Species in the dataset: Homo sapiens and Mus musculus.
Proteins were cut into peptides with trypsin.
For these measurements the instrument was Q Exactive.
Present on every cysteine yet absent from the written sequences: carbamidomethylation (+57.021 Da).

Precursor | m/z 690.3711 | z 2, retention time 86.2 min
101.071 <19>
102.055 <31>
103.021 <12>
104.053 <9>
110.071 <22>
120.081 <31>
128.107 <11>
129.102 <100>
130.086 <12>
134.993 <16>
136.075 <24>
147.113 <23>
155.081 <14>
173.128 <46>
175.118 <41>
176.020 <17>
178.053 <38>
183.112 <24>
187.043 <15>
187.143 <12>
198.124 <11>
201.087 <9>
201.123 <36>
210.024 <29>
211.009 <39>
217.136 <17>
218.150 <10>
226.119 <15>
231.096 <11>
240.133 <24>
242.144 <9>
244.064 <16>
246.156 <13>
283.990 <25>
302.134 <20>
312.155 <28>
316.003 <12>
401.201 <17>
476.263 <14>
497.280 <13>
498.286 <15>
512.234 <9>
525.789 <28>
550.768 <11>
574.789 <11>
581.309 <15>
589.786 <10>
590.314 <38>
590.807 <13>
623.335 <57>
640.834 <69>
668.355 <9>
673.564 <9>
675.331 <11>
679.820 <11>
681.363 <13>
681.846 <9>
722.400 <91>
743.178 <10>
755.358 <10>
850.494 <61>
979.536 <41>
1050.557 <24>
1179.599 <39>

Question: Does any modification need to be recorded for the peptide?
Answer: Modifications to report: none.

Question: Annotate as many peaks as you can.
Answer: 175.118 y_1 | 246.156 y_2 | 476.263 y_4 | 623.335 y_5 | 722.400 y_6 | 850.494 y_7 | 979.536 y_8 | 525.789 y_9++ | 590.314 y_10++ | 640.834 y_11++ | 201.123 b_2 | 401.201 b_4 | 581.309 y_10-H2O++ | 183.112 b_2-H2O | 312.155 b_3-H2O | 512.234 b_5-H2O | 173.128 a_2 | 681.363 precursor-H2O++ | 201.087 internal-EA | 231.096 internal-TE | 302.134 internal-TEA | 102.055 imm(E) | 104.053 imm(M) | 120.081 imm(F)

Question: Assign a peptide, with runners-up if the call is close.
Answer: VTEAEKVFMVAR - very high

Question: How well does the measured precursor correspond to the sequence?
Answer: m/z (calc) = 690.3712; error = -0.2 ppm.

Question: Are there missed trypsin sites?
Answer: It contains 1, located after K6.